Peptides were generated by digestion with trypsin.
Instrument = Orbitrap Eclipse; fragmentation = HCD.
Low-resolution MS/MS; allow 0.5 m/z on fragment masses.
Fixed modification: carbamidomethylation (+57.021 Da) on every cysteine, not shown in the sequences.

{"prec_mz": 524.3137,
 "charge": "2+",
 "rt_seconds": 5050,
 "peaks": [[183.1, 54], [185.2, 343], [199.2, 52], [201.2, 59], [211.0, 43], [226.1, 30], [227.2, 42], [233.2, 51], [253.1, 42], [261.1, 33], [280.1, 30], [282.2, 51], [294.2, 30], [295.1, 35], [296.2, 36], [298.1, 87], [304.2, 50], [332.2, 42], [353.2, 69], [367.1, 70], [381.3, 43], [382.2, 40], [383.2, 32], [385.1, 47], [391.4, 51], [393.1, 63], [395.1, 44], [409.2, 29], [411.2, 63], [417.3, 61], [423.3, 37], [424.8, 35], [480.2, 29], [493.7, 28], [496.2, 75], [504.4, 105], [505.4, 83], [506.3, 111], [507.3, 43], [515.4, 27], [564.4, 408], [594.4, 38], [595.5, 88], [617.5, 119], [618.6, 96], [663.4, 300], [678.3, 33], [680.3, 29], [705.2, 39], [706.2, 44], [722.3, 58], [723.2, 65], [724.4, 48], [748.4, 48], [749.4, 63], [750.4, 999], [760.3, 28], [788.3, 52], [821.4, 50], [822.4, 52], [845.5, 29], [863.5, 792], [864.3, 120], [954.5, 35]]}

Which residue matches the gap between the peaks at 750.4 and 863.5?
Measured gap 113.1 versus residue mass 113.1: a match to leucine or isoleucine (L/I).

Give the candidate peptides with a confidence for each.
1) ALLSVFLER (prob. 99%)

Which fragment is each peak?
304.2 -> y2 | 417.3 -> y3 | 564.4 -> y4 | 663.4 -> y5 | 750.4 -> y6 | 863.5 -> y7 | 185.2 -> b2 | 298.1 -> b3 | 280.1 -> b3-H2O

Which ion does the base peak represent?
Identity of m/z 750.4: y6 - the last 6 residues (SVFLER), charge 1+.